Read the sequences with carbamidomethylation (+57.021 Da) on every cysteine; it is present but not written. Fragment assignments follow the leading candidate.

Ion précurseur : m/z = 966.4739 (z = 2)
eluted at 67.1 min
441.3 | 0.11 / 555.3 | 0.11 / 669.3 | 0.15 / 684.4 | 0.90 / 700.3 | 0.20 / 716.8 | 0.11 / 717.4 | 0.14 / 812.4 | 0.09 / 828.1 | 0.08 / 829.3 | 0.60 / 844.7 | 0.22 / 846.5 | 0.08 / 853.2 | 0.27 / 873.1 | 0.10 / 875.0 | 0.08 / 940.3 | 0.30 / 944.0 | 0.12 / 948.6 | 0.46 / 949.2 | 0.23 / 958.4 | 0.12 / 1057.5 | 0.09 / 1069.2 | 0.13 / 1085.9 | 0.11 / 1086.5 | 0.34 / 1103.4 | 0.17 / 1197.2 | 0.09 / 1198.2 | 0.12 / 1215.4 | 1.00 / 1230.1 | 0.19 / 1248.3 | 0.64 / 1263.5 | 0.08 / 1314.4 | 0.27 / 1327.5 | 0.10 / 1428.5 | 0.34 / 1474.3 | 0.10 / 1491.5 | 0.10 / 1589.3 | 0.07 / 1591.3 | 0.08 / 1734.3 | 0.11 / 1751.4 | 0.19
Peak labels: 441.3 -> y_3 +FLR[Label:13C(6)]; 555.3 -> y_4 +N; 669.3 -> y_5 +N; 829.3 -> y_6 +C; 958.4 -> y_7 +E; 1086.5 -> y_8 +Q; 1215.4 -> y_9 +E; 1314.4 -> y_10 +V; 1428.5 -> y_11 +N; 1591.3 -> y_12 +Y; 853.2 -> y_13++ +N; 717.4 -> b_6; 846.5 -> b_7 +E; 1103.4 -> b_9 +QE; 1263.5 -> b_10 +C; 1491.5 -> b_12 +NN; 812.4 -> y_6-NH3; 1069.2 -> y_8-NH3; 700.3 -> b_6-NH3; 828.1 -> b_7-H2O
Rank 1: IINYNVEQECNNFLR[Label:13C(6)]
Match confidence: 99%
Chemical formula: C77[13C]6H128N24O27S
Calculated mass: 1930.9303 Da
Explained intensity: 51%
Cleavages seen: 11 of 14
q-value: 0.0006
Taxon: Mus musculus
Measured neutral mass: 1930.933 Da

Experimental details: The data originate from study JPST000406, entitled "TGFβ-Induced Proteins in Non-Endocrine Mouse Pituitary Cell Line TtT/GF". The sample under study is from Mus musculus. Sample conditions: strain: TtT/GF; material: cultured cells; silac mix: vehicle (light) and SB431542 TGFβ receptor I inhibitor (heavy); fraction: fraction 4. The protein sample was treated with trypsin for digestion. Source instrument: LTQ Orbitrap. Low-resolution MS/MS; allow 0.5 m/z on fragment masses.